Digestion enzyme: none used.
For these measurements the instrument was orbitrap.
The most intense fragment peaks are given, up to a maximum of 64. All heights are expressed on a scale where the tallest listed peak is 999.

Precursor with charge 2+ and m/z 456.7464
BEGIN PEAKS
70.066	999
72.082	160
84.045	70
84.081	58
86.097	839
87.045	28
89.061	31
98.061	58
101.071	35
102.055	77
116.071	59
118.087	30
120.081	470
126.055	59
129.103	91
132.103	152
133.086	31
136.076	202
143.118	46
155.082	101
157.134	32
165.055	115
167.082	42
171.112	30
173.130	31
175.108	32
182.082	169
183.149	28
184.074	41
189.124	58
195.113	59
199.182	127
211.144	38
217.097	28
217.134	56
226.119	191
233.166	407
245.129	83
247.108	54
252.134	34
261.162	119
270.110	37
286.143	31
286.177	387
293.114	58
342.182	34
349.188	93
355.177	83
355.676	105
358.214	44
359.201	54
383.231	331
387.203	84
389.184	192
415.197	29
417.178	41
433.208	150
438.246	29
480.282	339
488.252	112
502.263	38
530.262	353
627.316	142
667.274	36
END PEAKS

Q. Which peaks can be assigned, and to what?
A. {"70.066": "imm P", "86.097": "imm L/I", "120.081": "imm F", "132.103": "y1+", "155.082": "int. PG", "171.112": "y2-H2O+", "189.124": "y2+", "195.113": "int. PP", "233.166": "a2+", "252.134": "int. PPG", "261.162": "b2+", "270.110": "int. GDP", "286.143": "int. LGD", "286.177": "y3+", "349.188": "int. PPPG", "383.231": "y4+", "415.197": "b4-H2O+", "433.208": "b4+", "480.282": "y5+", "530.262": "b5+", "627.316": "b6+"}

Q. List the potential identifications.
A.
1. FLGDPPPGL - firm, 99%

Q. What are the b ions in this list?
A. b2, b4, b5 and b6.